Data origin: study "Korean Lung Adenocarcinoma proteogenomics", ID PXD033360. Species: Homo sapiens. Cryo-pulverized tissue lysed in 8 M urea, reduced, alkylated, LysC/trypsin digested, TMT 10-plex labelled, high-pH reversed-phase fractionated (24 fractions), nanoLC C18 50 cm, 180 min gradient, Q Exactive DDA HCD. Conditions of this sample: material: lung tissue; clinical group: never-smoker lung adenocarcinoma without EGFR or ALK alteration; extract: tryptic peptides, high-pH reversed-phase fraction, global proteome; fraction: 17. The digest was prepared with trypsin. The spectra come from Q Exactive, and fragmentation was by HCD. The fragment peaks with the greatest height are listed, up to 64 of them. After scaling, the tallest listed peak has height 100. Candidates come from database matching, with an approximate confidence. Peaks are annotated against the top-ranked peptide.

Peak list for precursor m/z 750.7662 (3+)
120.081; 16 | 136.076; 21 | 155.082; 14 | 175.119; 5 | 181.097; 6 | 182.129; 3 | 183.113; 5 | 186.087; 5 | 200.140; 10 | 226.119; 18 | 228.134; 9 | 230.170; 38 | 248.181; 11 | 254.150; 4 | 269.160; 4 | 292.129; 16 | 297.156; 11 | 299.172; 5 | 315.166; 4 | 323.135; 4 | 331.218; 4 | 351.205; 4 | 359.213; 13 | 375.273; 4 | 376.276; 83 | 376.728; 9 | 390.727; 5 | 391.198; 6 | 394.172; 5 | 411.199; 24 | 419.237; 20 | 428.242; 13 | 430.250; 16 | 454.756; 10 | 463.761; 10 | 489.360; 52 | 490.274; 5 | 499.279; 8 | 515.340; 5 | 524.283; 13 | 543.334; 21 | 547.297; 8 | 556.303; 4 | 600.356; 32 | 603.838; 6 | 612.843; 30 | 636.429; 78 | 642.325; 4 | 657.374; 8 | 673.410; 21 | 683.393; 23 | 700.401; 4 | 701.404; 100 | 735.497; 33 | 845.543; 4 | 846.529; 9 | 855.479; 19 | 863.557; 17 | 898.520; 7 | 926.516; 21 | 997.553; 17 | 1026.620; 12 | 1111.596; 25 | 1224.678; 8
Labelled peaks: 376.276 = y1 +K(tmt) | 489.360 = y2 +I | 636.429 = y3 +F | 735.497 = y4 +V | 863.557 = y5 +Q | 1026.620 = y6 +Y | 359.213 = b1 +(tmt)-E | 430.250 = b2 +A | 543.334 = b3 +L | 600.356 = b4 +G | 701.404 = b5 +T | 855.479 = b7 +PG | 926.516 = b8 +A | 997.553 = b9 +A | 1111.596 = b10 +N | 1224.678 = b11 +L | 846.529 = y5-NH3 | 683.393 = b5-H2O | 331.218 = a1 | 515.340 = a3 | 673.410 = a5 | 898.520 = a8 | 155.082 = PG internal | 186.087 = AN internal | 200.140 = NL-CO internal | 226.119 = PGA internal | 228.134 = NL internal | 292.129 = YQ internal | 297.156 = PGAA internal | 299.172 = ANL internal | 391.198 = NLY internal | 411.199 = PGAAN internal | 524.283 = PGAANL internal | 120.081 = imm. F | 136.076 = imm. Y | 230.170 = tag ion
Ranked matches:
  (tmt)-EALGTPGAANLYQVFIK(tmt) | confident, 99%
Chemical formula: C99[13C]8H170N22[15N]2O28
Theoretical neutral mass: 2249.2825 Da
Explained intensity: 80%
Backbone bonds with an ion: 15 of 16
Protein: Proto-oncogene vav (VAV1, P15498)
Taxon: Homo sapiens
Measured neutral mass: 2249.277 Da
Stretches of unproven order: P6-G7